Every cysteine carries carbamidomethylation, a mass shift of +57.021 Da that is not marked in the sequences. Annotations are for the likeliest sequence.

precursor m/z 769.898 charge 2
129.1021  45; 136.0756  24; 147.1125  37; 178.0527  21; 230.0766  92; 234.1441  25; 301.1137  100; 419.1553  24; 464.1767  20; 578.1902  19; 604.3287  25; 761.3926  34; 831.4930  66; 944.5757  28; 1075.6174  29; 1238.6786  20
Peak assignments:
mz,ion
147.1125,y1
234.1441,y2
604.3287,y5
831.4930,y7
944.5757,y8
1075.6174,y9
1238.6786,y10
230.0766,b2
301.1137,b3
464.1767,b4
129.1021,y1-H2O
578.1902,b5-NH3
136.0756,Y immonium
Match: DNAYMIKVELQSK
Assignment confidence: 0.99
PTMs: none; Formula: C67H111N17O22S; Monoisotopic mass: 1537.7810 Da; Bond coverage: 8 of 12; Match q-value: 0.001; Observed mass: 1537.781 Da; Peptide ends: one end was not made by the enzyme; Order taken from the database: D1-N2, K7-V8, E9-Q11

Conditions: Sample details: material: biological traces on historical clothing; extract: SDS-PAGE single band, trypsin digest. Digestion enzyme: trypsin. Analysis was carried out on Orbitrap Astral.